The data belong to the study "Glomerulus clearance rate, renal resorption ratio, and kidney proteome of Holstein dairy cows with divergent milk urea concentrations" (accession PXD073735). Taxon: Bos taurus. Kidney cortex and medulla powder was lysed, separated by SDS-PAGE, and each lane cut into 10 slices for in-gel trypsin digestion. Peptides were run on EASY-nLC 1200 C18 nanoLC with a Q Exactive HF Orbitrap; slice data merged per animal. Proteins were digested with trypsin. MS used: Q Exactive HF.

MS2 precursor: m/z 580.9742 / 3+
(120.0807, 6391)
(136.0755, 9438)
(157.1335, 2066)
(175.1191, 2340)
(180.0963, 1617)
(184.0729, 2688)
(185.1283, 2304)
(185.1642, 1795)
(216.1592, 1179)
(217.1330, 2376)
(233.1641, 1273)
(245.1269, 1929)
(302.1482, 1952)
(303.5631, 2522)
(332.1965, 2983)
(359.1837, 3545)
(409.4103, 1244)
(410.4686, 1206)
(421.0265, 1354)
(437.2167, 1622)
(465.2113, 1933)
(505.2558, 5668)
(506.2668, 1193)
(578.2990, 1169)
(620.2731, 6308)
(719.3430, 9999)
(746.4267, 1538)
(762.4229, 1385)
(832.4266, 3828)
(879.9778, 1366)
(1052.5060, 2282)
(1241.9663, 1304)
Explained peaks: 175.1191 y1 +R; 505.2558 y3 +QW[+15.9949]; 620.2731 y4 +D; 719.3430 y5 +V; 832.4266 y6 +L; 1052.5060 y8 +GY; 185.1283 b2 +IA; 332.1965 b3 +F; 746.4267 b7; 359.1837 y2-H2O; 157.1335 a2; 217.1330 int. PF-CO; 245.1269 int. PF; 302.1482 int. PFG; 465.2113 int. PFGY; 578.2990 int. PFGYL; 120.0807 imm F; 136.0755 imm Y
Top hit: IAFLPFGYLVDQW[+15.9949]R 75%
Measured neutral mass: 1739.901 Da